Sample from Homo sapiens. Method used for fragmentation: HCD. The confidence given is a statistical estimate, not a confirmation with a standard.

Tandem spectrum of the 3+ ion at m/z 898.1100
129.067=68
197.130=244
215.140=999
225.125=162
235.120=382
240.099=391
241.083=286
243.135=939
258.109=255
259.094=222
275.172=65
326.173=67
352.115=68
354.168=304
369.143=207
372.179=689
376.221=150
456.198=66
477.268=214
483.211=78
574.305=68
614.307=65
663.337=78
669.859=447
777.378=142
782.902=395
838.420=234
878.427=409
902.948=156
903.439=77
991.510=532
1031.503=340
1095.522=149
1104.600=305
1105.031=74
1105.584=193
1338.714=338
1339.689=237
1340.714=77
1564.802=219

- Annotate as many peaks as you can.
  275.172  y2
376.221  y3
477.268  y4
663.337  y6
777.378  y7
878.427  y8
991.510  y9
1104.600  y10
1338.714  y12
669.859  y12^2+
1564.802  y14
782.902  y14^2+
243.135  b2
372.179  b3
614.307  b5
838.420  y15-H2O^2+
902.948  y16-NH3^2+
1031.503  y18-NH3^2+
1095.522  y19-H2O^2+
225.125  b2-H2O
354.168  b3-H2O
215.140  a2
235.120  int. PH
240.099  int. EQ-H2O
241.083  int. EE-H2O
258.109  int. EQ
259.094  int. EE
574.305  int. PEPHL

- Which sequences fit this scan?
  LEELEQEQEPEPHLLTNGETTQK (prob. 0.99)